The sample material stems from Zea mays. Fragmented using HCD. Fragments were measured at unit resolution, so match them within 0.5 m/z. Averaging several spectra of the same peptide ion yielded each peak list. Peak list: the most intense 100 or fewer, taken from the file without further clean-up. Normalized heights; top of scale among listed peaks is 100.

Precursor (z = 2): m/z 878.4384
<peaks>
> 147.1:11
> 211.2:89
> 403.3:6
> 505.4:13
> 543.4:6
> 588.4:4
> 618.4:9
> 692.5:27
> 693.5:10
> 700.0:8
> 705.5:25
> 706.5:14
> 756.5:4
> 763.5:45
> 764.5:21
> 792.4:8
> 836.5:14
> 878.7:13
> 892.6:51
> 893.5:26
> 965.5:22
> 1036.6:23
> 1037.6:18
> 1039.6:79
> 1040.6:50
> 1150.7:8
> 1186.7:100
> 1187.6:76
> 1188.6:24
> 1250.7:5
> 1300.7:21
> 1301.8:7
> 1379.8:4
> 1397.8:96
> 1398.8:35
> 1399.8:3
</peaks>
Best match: EMVPLFFEAMEALTK [90%]
Matched intensity: 58%
Bonds covered: 6 of 14
Labelled peaks: y1 (147.1) | y6 (692.5) | y7 (763.5) | y8 (892.6) | y9 (1039.6) | y10 (1186.7) | y5-18 (543.4) | y12-17 (1379.8) | a7 (836.5) | a8 (965.5) | a9 (1036.6) | y6 13C (693.5) | y7 13C (764.5) | y8 13C (893.5) | y9 13C (1040.6) | y10 13C (1187.6)